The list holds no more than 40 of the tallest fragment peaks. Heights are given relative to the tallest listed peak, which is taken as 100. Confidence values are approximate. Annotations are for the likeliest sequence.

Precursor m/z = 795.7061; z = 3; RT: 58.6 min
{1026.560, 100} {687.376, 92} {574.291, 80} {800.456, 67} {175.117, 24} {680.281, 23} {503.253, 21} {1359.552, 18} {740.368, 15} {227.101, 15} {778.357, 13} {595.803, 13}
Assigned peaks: 175.117 y1, 503.253 y4, 574.291 y5, 687.376 y6, 800.456 y7, 1026.560 y9, 1359.552 b12, 680.281 b12++, 227.101 internal PE
Best hit: (-17.03)-QASEHDHKAEENPELLAAQER (probable, 90%)
Modified residues: cyclisation to pyroglutamate on the N-terminus
Calculated monoisotopic mass: 2384.0993 Da
Error: -1.2 ppm
Intensity explained: 91%
Cleavages seen: 6 of 20
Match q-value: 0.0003
Order taken from the database: Q1-N12, P13-E14, A18-E20

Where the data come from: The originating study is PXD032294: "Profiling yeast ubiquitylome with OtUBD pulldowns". This one is from Saccharomyces cerevisiae. Sample details: material: whole cell lysate, affinity pulldown eluate; medium: YPD; time: mid-exponential phase. Protein cleavage by trypsin. Spectra were acquired on Q Exactive.